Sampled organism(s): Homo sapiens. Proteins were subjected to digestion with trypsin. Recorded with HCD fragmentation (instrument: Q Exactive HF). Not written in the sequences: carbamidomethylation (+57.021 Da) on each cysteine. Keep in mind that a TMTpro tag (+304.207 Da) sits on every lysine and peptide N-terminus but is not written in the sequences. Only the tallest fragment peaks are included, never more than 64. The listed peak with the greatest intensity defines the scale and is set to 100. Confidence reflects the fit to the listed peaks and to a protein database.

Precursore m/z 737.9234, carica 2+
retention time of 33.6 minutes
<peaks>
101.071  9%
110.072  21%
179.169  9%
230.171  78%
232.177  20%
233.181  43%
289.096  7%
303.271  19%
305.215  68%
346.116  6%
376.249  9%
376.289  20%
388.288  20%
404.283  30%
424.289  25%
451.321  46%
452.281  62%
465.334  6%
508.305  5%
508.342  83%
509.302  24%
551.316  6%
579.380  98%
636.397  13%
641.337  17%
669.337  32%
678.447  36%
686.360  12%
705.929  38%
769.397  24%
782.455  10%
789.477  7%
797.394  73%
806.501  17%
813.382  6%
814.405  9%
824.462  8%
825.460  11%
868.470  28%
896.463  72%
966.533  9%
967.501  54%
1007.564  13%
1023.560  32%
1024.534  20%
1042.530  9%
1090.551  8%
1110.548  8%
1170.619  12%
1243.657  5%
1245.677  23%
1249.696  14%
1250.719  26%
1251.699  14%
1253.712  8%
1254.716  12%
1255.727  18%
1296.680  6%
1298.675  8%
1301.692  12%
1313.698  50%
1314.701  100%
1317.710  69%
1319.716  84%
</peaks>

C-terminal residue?
K, that is, lysine.

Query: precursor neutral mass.
1473.832 Da, obtained as 2 × (m/z − 1.00728).

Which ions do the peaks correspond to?
Imm-Q = 101.071 | int(CQ) = 289.096 | intact tag = 305.215 | int(GCQ) = 346.116 | a1+ = 424.289 | y1+ = 451.321 | b1+ = 452.281 | y2+ = 508.342 | b2+ = 509.302 | y3+ = 579.380 | a3+ = 641.337 | b3+ = 669.337 | y4+ = 678.447 | a4+ = 769.397 | y5-NH3+ = 789.477 | b4+ = 797.394 | y5+ = 806.501 | a5+ = 868.470 | b5+ = 896.463 | y6+ = 966.533 | b6+ = 967.501 | y7+ = 1023.560

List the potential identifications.
#1 FGCQVAGK (prob. 99%)

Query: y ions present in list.
y1, y2, y3, y4, y5, y6 and y7.

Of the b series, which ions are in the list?
b1, b2, b3, b4, b5 and b6.

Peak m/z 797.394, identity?
m/z 797.394, ion b4+, the first 4 residues (FGCQ), charge 1+.